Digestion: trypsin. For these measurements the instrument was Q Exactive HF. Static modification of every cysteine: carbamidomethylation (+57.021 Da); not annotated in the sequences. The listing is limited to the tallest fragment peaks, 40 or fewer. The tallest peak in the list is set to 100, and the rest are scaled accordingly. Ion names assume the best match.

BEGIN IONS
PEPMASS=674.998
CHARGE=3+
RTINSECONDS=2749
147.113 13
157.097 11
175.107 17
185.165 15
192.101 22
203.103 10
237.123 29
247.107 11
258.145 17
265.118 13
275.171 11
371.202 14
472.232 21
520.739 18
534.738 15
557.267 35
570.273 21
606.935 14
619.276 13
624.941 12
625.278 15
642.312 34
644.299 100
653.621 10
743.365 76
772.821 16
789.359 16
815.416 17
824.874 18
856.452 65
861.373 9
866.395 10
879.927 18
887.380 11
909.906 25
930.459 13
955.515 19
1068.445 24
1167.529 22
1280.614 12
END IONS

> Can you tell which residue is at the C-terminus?
K, that is, lysine.

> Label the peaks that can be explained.
y6	644.299
y7	743.365
y8	856.452
y5	557.267
a2	237.123
b10	1167.529
y9	955.515
y16++	879.927
y15++	815.416
b9++	534.738
y3	371.202
b2	265.118
y1	147.113
y17++	930.459
b11	1280.614
b2-H2O	247.107

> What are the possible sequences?
YTEM[+15.9949]NGDKLVLVSGESHK (prob. 99%)